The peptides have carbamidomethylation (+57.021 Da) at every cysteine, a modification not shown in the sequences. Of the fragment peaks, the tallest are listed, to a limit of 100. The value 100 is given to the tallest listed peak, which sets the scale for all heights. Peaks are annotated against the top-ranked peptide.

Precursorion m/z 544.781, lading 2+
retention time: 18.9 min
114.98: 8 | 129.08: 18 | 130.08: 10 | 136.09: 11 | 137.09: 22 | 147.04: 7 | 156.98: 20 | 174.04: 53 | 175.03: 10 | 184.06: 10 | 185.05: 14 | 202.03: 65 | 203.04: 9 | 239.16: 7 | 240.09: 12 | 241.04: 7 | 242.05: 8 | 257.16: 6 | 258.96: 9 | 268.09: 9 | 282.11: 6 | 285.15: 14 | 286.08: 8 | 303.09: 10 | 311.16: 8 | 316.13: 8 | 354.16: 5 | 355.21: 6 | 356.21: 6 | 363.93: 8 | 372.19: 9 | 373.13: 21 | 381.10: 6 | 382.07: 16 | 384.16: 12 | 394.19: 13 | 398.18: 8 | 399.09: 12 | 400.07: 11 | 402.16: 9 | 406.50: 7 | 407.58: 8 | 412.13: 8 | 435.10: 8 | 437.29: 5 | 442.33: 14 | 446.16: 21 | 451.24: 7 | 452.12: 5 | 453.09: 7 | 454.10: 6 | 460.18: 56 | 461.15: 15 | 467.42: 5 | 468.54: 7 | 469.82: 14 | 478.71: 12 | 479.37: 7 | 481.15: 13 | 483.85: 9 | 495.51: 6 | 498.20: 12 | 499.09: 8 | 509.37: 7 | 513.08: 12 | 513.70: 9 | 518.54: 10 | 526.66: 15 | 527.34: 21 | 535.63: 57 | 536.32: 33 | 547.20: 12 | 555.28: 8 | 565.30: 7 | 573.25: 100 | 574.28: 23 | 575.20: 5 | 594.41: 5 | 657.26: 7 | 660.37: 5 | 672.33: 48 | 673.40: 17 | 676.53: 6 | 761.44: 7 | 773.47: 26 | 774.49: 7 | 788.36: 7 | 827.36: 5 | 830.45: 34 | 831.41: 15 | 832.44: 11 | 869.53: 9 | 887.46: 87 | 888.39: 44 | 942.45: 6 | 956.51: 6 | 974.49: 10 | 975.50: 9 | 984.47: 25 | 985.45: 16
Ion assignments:
286.08,y2
373.13,y3
460.18,y4
573.25,y5
672.33,y6
773.47,y7
830.45,y8
887.46,y9
974.49,y10
202.03,b2
258.96,b3
316.13,b4
268.09,y2-H2O
355.21,y3-H2O
555.28,y5-H2O
956.51,y10-H2O
184.06,b2-H2O
242.05,b3-NH3
399.09,b5-H2O
498.20,b6-H2O
174.04,a2
185.05,y1 or b2-NH3
535.63,precursor-H2O^2
461.15,y4 M+1
574.28,y5 M+1
673.40,y6 M+1
774.49,y7 M+1
831.41,y8 M+1
888.39,y9 M+1
Sequence: NSGGTVLSSTR[Label:13C(6)15N(4)]
Estimated confidence: high
Mods: a heavy SILAC label on R11; Elemental formula: C36[13C]6H75N11[15N]4O18; Calculated mass: 1087.5497 Da; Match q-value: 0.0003; Source protein: Congo red hypersensitive protein 2 (UTR2, P32623); Protein positions: 124-134; Protein's organism: Saccharomyces cerevisiae; Observed mass: 1087.547 Da

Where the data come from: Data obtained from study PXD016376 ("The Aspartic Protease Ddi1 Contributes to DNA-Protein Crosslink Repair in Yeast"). Origin (species): Saccharomyces cerevisiae. Experimental condition: material: chromatin fraction. Proteins were subjected to digestion with trypsin. Run on Orbitrap Fusion, fragmented with HCD. Fragment tolerance: 0.5 m/z.